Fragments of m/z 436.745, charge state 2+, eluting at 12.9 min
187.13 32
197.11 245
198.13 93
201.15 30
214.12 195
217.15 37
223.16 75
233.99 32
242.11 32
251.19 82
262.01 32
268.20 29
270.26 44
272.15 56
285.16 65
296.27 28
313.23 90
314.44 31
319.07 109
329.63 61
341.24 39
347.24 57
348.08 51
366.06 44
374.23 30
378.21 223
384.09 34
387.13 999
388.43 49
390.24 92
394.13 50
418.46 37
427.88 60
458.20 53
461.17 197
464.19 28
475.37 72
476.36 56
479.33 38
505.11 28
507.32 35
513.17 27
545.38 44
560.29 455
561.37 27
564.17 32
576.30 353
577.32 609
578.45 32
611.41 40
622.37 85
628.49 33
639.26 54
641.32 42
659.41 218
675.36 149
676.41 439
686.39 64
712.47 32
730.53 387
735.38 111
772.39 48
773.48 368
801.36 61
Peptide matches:
  AAAVVAAGDK | 0.99
PTMs: none
Calculated mass: 871.4763 Da
Cleavages seen: 8 of 9
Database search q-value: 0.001
Organism: Mus musculus
Peptide ends: one end was not made by the enzyme
What each peak is: y6 at 560.29; y8 at 730.53; b3-NH3 at 197.11; y7 at 659.41; y5 at 461.17; b3 at 214.12; y3 at 319.07; y4 at 390.24; b4 at 313.23; a4 at 285.16; y9 at 801.36; y7-H2O at 641.32; b8 at 611.41; y8-H2O at 712.47; y6 isotope at 561.37

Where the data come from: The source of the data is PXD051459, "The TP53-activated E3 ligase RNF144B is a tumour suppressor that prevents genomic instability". Sample source (organism): Mus musculus. The study asks which proteins the TP53 target E3 ubiquitin ligase RNF144B controls during suppression of transformation. Oncogene-expressing (E1A and HRas G12V) mouse embryonic fibroblasts carrying a control shRNA against Renilla luciferase or an shRNA against Rnf144b were compared by label-free steady-state proteomics in three biological replicates each. Experimental condition: material: oncogene-expressing (E1A, HRas G12V) mouse embryonic fibroblasts; genotype: control shRNA (Renilla); medium: DMEM with 10% FBS. enzyme=trypsin. Data were collected with HCD fragmentation on Orbitrap Eclipse. Expect fragment mass errors of up to 0.5 m/z.